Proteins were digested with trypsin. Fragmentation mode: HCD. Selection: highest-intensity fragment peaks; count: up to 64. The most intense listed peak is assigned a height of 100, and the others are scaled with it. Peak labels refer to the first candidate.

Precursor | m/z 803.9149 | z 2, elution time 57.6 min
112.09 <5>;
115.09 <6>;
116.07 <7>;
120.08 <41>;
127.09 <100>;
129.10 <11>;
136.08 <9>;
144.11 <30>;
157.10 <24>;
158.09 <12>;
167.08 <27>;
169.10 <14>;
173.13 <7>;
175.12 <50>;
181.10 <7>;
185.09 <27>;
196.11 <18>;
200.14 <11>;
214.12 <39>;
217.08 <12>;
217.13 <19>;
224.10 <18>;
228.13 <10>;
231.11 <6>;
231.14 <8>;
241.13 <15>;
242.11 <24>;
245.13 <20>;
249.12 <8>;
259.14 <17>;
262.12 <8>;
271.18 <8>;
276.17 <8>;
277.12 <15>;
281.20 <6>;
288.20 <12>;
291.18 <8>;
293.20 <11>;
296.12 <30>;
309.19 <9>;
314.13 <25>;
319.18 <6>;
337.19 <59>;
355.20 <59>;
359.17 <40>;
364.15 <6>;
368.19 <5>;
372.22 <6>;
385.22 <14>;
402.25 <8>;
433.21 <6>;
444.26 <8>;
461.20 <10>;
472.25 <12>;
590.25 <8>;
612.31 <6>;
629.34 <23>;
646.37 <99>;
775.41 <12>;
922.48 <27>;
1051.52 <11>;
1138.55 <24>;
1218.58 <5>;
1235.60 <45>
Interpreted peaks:
* 175.12 = y1 +R
* 288.20 = y2 +L
* 402.25 = y3 +N
* 646.37 = y5 +PF
* 775.41 = y6 +E
* 922.48 = y7 +F
* 1051.52 = y8 +E
* 1138.55 = y9 +S
* 1235.60 = y10 +P
* 259.14 = b2 +[+43.0058]-KS
* 372.22 = b3 +L
* 158.09 = y1-NH3
* 271.18 = y2-NH3
* 385.22 = y3-NH3
* 629.34 = y5-NH3
* 1218.58 = y10-NH3
* 241.13 = b2-H2O
* 242.11 = b2-NH3
* 355.20 = b3-NH3
* 144.11 = a1
* 231.14 = a2
* 157.10 = PS-CO internal
* 167.08 = PS-H2O internal
* 185.09 = PS internal
* 200.14 = NL-CO internal
* 217.08 = SE internal
* 217.13 = PF-CO internal
* 228.13 = NL internal
* 245.13 = PF internal
* 249.12 = EF-CO internal
* 262.12 = FN internal
* 277.12 = EF internal
* 296.12 = PSE-H2O internal
* 314.13 = PSE internal
* 359.17 = PFN internal
* 364.15 = SEF internal
* 461.20 = PSEF internal
* 472.25 = PFNL internal
* 590.25 = PSEFE internal
* 112.09 = imm R-NH3
* 120.08 = imm F
Candidates:
* [+43.0058]-KSLPSEFEPFNLR - 55%
* K[+43.0058]SLPSEFEPFNLR - 30%
Positional isomers that this scan does not fully resolve.